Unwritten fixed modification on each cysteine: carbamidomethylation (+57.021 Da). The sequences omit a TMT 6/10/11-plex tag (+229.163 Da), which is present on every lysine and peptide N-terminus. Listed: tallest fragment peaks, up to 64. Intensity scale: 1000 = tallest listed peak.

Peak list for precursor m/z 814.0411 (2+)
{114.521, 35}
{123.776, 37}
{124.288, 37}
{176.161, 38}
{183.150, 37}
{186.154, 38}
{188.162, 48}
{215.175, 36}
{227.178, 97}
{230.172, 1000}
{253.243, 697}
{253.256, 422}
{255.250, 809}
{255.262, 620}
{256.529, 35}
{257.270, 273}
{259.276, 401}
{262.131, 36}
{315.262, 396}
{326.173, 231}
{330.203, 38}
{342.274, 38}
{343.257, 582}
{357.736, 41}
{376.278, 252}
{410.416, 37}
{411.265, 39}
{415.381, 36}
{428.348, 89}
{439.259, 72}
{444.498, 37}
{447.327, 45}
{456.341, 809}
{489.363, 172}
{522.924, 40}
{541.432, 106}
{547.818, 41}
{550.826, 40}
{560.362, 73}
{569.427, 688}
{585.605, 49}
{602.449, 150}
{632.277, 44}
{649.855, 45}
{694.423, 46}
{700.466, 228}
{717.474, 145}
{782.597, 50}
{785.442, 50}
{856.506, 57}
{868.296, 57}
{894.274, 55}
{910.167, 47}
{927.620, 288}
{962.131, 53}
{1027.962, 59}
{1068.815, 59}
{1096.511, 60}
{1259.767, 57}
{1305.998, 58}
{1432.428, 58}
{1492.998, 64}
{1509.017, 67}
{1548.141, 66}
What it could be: {"ILLMPIDLLK": "very high"}
Modifications: only the fixed ones | Molecular formula: C72[13C]8H141N13[15N]2O17S | Monoisotopic mass: 1626.0560 Da | Mass error: +7.2 ppm | Bond coverage: 8 of 9 | Protein's organism: Mytilus galloprovincialis | Order not shown by the fragments: P5-I6
Identified fragments:
230.172 whole tag
456.341 b2
569.427 b3
343.257 b1
315.262 a1
927.620 y6
376.278 y1
326.173 internal-PID
700.466 b4
489.363 y2
602.449 y3
717.474 y4
541.432 a3
428.348 a2
439.259 internal-PIDL

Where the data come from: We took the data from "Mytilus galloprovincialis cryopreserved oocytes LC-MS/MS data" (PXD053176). This one is from Mytilus galloprovincialis. The sample: material: oocytes; multiplexed conditions: seawater control, DMSO 1.5 M, ethylene glycol 1.5 M, each cryoprotectant with flash freezing or monitored slow freezing; fraction: 8. The protease here was trypsin. Mass spectrometer: LTQ Orbitrap Elite.